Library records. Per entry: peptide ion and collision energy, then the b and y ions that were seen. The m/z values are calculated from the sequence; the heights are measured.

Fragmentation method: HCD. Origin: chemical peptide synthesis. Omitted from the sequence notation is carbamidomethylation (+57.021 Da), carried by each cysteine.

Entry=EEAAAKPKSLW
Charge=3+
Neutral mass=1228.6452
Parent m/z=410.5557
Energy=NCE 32
# Mass  rel. int.  ion
205.097  673  y1
315.684  69  y5 2+
318.181  77  y2
379.732  108  y6 2+
413.227  47  b8 2+
415.250  115  y7 2+
450.769  161  y8 2+
513.285  51  b10 2+
533.308  108  y4
630.361  1000  y5
758.456  138  y6
829.493  108  y7
900.530  62  y8
//

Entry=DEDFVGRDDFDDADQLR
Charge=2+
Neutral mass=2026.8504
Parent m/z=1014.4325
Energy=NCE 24
# Mass  rel. int.  ion
175.119  137  y1
416.262  633  y3
602.326  549  y5
717.353  445  y6
834.884  1000  y14 2+
892.398  282  y15 2+
934.390  154  b8
956.919  959  y16 2+
979.448  269  y8
1049.417  310  b9
1094.475  180  y9
1311.512  342  b11
1426.539  356  b12
1612.603  170  b14
//

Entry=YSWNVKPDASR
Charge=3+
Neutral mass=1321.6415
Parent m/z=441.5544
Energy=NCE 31
# Mass  rel. int.  ion
175.119  88  y1
251.103  82  b2
262.151  15  y2
273.138  91  y5 2+
333.188  267  y3
337.185  90  y6 2+
386.719  32  y7 2+
443.741  221  y8 2+
448.215  76  y4
536.780  192  y9 2+
545.268  1000  y5
551.225  8  b4
580.296  329  y10 2+
650.293  6  b5
673.363  312  y6
772.431  149  y7
886.474  132  y8
//

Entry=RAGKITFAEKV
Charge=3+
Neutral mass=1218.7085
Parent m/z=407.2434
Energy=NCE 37
# Mass  rel. int.  ion
118.086  151  y1
207.135  35  b4 2+
228.146  67  b2
246.181  341  y2
263.677  89  b5 2+
285.167  306  b3
314.200  26  b6 2+
375.224  79  y3
413.262  1000  b4
423.253  23  b8 2+
446.261  141  y4
526.346  91  b5
593.329  56  y5
627.394  54  b6
694.377  40  y6
774.462  25  b7
845.499  28  b8
974.542  53  b9
//